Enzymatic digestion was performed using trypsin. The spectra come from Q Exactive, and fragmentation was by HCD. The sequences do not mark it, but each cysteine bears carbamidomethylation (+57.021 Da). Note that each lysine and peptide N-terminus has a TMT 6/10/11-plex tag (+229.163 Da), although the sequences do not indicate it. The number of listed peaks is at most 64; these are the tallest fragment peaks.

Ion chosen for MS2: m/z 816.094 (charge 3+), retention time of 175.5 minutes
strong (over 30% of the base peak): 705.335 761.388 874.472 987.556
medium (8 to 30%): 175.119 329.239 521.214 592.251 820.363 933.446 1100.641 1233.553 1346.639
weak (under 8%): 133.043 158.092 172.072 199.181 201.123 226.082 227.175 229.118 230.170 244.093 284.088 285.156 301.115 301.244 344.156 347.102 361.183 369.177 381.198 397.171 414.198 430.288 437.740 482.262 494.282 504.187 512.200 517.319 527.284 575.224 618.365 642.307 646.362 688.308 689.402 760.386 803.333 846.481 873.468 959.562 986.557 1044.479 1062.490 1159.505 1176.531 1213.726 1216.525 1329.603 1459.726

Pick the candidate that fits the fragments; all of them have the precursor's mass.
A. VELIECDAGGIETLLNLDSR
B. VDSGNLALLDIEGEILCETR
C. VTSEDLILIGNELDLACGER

Answer: C
Matching b and y ions: 2 for A, 2 for B and 21 for C.

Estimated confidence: 99%
Marked peaks:
133.043: C(cam) immonium
158.092: y1-NH3
172.072: int GN
175.119: y1
199.181: int LI-CO
201.123: int DL-CO
226.082: int NE-H2O
227.175: int LI
229.118: int DL
230.170: tag ion
244.093: int NE
285.156: int IGN
301.115: int GNE
301.244: a1
329.239: b1
344.156: y3-NH3
347.102: int CGE
361.183: y3
414.198: int IGNE
430.288: b2
504.187: y4-NH3
517.319: b3
521.214: y4
575.224: y5-NH3
592.251: y5
618.365: a4
646.362: b4
688.308: y6-NH3
705.335: y6
761.388: b5
803.333: y7-NH3
820.363: y7
846.481: a6
874.472: b6
933.446: y8
959.562: a7
987.556: b7
1044.479: y9-H2O
1062.490: y9
1100.641: b8
1159.505: y10-NH3
1176.531: y10
1213.726: b9
1216.525: y11-NH3
1233.553: y11
1329.603: y12-NH3
1346.639: y12
1459.726: y13